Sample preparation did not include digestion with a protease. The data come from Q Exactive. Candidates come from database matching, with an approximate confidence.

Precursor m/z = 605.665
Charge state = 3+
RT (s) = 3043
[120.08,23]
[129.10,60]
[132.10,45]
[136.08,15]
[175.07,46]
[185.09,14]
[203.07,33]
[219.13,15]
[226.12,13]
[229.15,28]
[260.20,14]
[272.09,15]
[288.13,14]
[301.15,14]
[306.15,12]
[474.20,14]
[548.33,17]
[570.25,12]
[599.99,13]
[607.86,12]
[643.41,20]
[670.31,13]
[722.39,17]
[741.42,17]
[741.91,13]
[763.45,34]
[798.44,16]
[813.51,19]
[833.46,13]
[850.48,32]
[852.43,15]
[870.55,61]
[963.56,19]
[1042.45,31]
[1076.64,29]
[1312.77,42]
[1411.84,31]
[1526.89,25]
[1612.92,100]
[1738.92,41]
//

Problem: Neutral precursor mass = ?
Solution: (m/z − 1.00728) × 3 = 1813.973 Da.

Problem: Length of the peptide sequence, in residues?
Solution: Its length is 16 residues.

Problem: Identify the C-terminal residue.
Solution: L/I (leucine or isoleucine).

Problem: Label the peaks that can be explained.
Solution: 132.10 y1; 260.20 y2; 850.48 y7; 963.56 y8; 1076.64 y9; 1312.77 y11; 1411.84 y12; 763.45 y13++; 1612.92 y14; 203.07 b2; 852.43 b8; 833.46 y7-NH3; 798.44 y14-NH3++; 272.09 b3-H2O; 175.07 a2; 599.99 precursor-NH3+++; 301.15 int(SNV); 136.08 imm Y

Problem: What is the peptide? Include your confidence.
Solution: DSSNVVHLIKNAYNKL - 99%

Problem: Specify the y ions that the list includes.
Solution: y1, y2, y7, y8, y9, y11, y12, y13 and y14.

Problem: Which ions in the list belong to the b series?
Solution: b2 and b8.